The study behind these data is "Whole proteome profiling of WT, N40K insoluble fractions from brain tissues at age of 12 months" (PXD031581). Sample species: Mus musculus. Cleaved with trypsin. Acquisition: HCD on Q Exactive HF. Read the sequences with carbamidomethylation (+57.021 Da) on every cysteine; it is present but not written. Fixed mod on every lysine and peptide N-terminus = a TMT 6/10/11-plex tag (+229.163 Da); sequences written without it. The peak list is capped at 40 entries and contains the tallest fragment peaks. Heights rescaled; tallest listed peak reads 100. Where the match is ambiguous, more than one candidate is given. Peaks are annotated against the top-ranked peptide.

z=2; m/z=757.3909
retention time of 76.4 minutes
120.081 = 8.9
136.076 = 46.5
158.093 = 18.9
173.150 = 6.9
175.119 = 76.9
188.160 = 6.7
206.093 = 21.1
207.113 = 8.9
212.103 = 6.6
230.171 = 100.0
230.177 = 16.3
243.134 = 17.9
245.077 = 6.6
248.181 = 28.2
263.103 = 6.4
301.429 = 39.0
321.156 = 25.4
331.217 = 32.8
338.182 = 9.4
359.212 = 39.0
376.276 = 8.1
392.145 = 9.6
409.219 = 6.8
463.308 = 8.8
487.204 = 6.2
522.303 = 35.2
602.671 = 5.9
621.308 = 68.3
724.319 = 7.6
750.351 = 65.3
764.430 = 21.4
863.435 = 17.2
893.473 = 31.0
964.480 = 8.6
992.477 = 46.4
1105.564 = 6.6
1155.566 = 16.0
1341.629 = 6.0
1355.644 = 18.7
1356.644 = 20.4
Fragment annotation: 120.081 (imm. F), 136.076 (imm. Y), 158.093 (y1-NH3), 175.119 (y1), 230.171 (whole tag), 243.134 (internal EI), 245.077 (internal DE), 263.103 (internal FD), 321.156 (y2-NH3), 331.217 (a1), 338.182 (y2), 359.212 (b1), 392.145 (internal FDE), 409.219 (y3), 487.204 (internal DEIE), 522.303 (y4), 621.308 (b3), 750.351 (b4), 764.430 (y6), 863.435 (b5), 893.473 (y7), 964.480 (a6), 992.477 (b6), 1105.564 (b7), 1155.566 (y9)
Sequence: EFDEIELAYR, probability 99%
Share of listed intensity explained: 78%; Backbone bonds with an ion: 8 of 9; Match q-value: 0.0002; Protein's organism: Mus musculus; Residues the ladder does not order: F2-D3